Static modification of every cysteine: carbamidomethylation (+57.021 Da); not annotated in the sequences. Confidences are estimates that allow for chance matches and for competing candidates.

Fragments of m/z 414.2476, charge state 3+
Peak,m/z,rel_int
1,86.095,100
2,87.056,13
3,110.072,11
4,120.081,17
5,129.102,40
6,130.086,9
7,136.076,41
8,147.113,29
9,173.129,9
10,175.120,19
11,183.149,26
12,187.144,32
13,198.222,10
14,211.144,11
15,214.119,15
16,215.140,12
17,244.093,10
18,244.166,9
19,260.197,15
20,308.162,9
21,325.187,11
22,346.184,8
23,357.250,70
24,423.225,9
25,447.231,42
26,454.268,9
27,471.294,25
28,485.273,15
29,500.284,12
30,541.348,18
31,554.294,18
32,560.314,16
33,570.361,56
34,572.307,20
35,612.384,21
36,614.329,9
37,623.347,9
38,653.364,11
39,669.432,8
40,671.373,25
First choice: KLNESVVNPLK
Posterior probability: 99%
Formula: C55H97N15O17
Monoisotopic mass: 1239.7187 Da
Error: +1.8 ppm
Share of listed intensity explained: 63%
Bonds covered: 7 of 10
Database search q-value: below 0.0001
Protein match: Formin binding protein and related proteins (A0A3Q0KHD4)
Taxon: Schistosoma mansoni
Observed mass: 1239.721 Da
Fragment matches: 86.095 = L/I immonium, 87.056 = N immonium, 129.102 = y1-H2O, 130.086 = y1-NH3, 147.113 = y1, 183.149 = internal PL-CO, 211.144 = internal PL, 214.119 = internal VN, 244.093 = internal NE, 260.197 = y2, 325.187 = internal NPL, 357.250 = y3, 454.268 = y4-NH3, 471.294 = y4, 485.273 = b4, 554.294 = b5-H2O, 570.361 = y5, 572.307 = b5, 653.364 = b6-H2O, 669.432 = y6, 671.373 = b6

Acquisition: The sample was taken from Schistosoma mansoni. The sample: material: esophageal fragment; time: adult, 45 days after mouse infection. The digest was prepared with trypsin.